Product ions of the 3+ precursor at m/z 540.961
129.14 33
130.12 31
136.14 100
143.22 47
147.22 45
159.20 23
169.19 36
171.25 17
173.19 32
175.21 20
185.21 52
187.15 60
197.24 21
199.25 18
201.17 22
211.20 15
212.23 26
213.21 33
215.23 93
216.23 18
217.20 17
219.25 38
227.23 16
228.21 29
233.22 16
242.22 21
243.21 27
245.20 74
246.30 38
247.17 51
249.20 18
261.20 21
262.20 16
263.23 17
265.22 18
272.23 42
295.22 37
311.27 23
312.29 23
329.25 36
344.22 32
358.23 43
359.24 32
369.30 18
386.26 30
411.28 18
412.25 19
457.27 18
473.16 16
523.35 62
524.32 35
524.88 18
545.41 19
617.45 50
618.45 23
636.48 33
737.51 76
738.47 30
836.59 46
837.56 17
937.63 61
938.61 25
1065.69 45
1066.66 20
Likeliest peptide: VDELVQTVTLHNPR
ID confidence: very high, 99%
Alternative assignments: none in contention
Modified residues: none; Intensity explained: 36%; Bonds covered: 12 of 13; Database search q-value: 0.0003; Species: Apis mellifera; Measured neutral mass: 1619.861 Da; Residues the ladder does not order: V1-D2
Identified fragments:
129.14 33 ?
130.12 31 ?
136.14 100 ?
143.22 47 ?
147.22 45 ?
159.20 23 ?
169.19 36 ?
171.25 17 ?
173.19 32 ?
175.21 20 y1
185.21 52 ?
187.15 60 a2
197.24 21 b2-H2O
199.25 18 ?
201.17 22 ?
211.20 15 ?
212.23 26 ?
213.21 33 ?
215.23 93 b2
216.23 18 ?
217.20 17 ?
219.25 38 ?
227.23 16 ?
228.21 29 ?
233.22 16 ?
242.22 21 ?
243.21 27 ?
245.20 74 ?
246.30 38 ?
247.17 51 ?
249.20 18 ?
261.20 21 ?
262.20 16 ?
263.23 17 ?
265.22 18 ?
272.23 42 y2
295.22 37 ?
311.27 23 ?
312.29 23 ?
329.25 36 ?
344.22 32 b3
358.23 43 ?
359.24 32 ?
369.30 18 y3-NH3 or y6 2+
386.26 30 y3
411.28 18 ?
412.25 19 ?
457.27 18 b4
473.16 16 ?
523.35 62 y4
524.32 35 ?
524.88 18 ?
545.41 19 ?
617.45 50 ?
618.45 23 ?
636.48 33 y5
737.51 76 y6
738.47 30 y6 13C
836.59 46 y7
837.56 17 y7 13C
937.63 61 y8
938.61 25 y8 13C
1065.69 45 y9
1066.66 20 y9 13C

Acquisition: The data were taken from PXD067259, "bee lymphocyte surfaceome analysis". Origin (species): Apis mellifera. Hemolymph hemocytes pelleted, washed with EDTA-DPBS or EDTA-ABC, cell-surface shaving with trypsin 1 h at 37°C, supernatant further digested 16 h, Omix tip cleanup; nano LC (uPAC column) on Orbitrap Exploris 240, 60 min DDA shotgun. Conditions of this sample: material: hemocytes; extract: cell-surface tryptic shaving peptides. Enzymatic digestion was performed using trypsin. For these measurements the instrument was Orbitrap Exploris 240 and fragmentation was done by HCD. Fragments were measured at unit resolution, so match them within 0.5 m/z.